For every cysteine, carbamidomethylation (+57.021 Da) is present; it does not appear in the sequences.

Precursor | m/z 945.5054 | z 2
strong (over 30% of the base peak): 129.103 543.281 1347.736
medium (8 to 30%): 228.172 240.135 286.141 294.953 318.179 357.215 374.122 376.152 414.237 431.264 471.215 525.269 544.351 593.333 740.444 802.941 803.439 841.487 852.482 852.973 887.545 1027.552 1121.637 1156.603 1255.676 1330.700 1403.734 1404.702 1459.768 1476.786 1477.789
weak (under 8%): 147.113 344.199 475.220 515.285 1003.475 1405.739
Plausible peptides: {"ADVKEPESFPFVILGNK": "99%"}
Modifications: none; Theoretical neutral mass: 1888.9935 Da; Mass error: +1.5 ppm; Backbone bonds with an ion: 10 of 16; Source protein: Ras-related protein Rab-9A (RAB9A, P51151); Position in protein: 109-125; Measured neutral mass: 1888.996 Da; Stretches of unproven order: A1-D2, P6-E7, S8-F9, P10-V12, G15-N16
Explained peaks: 147.113 = y1 | 318.179 = y3 | 431.264 = y4 | 544.351 = y5 | 887.545 = y8 | 1121.637 = y10 | 1347.736 = y12 | 1476.786 = y13 | 802.941 = y14^2+ | 852.482 = y15^2+ | 286.141 = b3 | 414.237 = b4 | 543.281 = b5 | 1003.475 = b9 | 1459.768 = b13 | 129.103 = y1-H2O | 1330.700 = y12-NH3 | 525.269 = b5-H2O | 515.285 = a5 | 228.172 = int VK | 344.199 = int PFV | 357.215 = int VKE | 803.439 = y14^2+ 13C | 1477.789 = y13 13C

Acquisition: Organism of origin: Homo sapiens. Fragmentation type: HCD.